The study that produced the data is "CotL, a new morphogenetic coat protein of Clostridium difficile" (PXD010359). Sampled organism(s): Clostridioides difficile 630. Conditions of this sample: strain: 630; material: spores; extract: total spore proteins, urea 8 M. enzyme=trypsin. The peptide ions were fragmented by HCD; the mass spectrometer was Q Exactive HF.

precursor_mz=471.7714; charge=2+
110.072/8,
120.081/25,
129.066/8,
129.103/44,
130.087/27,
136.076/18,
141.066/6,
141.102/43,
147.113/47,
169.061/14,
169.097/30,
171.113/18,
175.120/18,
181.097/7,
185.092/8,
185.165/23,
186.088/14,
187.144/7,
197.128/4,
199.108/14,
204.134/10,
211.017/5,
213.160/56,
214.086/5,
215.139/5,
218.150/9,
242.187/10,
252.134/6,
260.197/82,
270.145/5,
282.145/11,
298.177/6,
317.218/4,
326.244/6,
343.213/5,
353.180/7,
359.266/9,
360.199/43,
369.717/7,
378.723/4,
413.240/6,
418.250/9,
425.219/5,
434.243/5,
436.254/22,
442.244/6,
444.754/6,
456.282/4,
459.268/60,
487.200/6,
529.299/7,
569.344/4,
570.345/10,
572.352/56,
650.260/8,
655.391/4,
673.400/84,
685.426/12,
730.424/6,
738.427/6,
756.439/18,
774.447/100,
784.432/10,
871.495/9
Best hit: APTTLVGQR - 0.99
PTMs: none
Calculated monoisotopic mass: 941.5294 Da
Precursor mass error: -1.3 ppm
Share of listed intensity explained: 59%
Bond coverage: 7 of 8
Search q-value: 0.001
Neutral mass: 941.528 Da
Peak annotations:
| m/z | ion |
|---|---|
| 141.102 | a2 |
| 169.097 | b2 |
| 171.113 | internal-PT-CO |
| 175.120 | y1 |
| 181.097 | internal-PT-H2O |
| 185.165 | internal-LV-CO |
| 186.088 | internal-GQ |
| 187.144 | internal-TL-CO |
| 197.128 | internal-TL-H2O |
| 199.108 | internal-PT |
| 213.160 | internal-LV |
| 215.139 | internal-TL |
| 252.134 | b3-H2O |
| 270.145 | b3 |
| 353.180 | b4-H2O |
| 360.199 | y3 |
| 378.723 | y7-H2O²⁺ |
| 413.240 | internal-PTTL |
| 436.254 | y8²⁺ |
| 442.244 | y4-NH3 |
| 459.268 | y4 |
| 572.352 | y5 |
| 655.391 | y6-H2O |
| 673.400 | y6 |
| 756.439 | y7-H2O |
| 774.447 | y7 |
| 871.495 | y8 |